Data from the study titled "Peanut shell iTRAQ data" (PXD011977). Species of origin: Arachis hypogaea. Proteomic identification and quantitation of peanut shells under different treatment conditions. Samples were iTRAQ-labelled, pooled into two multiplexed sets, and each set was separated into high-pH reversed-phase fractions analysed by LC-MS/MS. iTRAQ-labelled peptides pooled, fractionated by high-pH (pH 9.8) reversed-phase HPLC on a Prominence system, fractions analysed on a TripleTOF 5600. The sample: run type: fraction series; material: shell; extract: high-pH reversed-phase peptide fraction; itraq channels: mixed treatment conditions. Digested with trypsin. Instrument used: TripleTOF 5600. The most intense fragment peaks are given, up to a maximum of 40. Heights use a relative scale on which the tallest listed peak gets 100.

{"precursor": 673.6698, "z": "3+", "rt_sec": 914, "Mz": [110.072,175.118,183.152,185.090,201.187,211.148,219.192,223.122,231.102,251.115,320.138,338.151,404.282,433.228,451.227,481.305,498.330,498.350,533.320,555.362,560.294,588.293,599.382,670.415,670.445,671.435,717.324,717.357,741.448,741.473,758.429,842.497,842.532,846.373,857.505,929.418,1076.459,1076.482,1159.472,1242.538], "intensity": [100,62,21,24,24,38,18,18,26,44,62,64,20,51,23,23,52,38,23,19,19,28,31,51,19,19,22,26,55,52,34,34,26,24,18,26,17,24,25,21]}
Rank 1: [+42.0106]-AHSIHEETETTAATPLLR
Certainty: very high, 99%
Formula: C86H139N25O31; Error: -9.6 ppm; Matched intensity: 61%; Bonds covered: 13 of 17; From protein: Molybdate transporter (Ahy_B09g094754, A0A444XCQ8); Organism: Arachis hypogaea; Order not fixed by the main ion series: A1-H2, T8-E9, P15-L17
Annotation: 175.118 y1, 498.330 y4, 599.382 y5, 670.415 y6, 741.473 y7, 842.497 y8, 251.115 b2, 338.151 b3, 451.227 b4, 588.293 b5, 717.324 b6, 846.373 b7, 1076.459 b9, 481.305 y4-NH3, 320.138 b3-H2O, 433.228 b4-H2O, 929.418 b8-H2O, 223.122 a2, 560.294 a5, 110.072 imm. H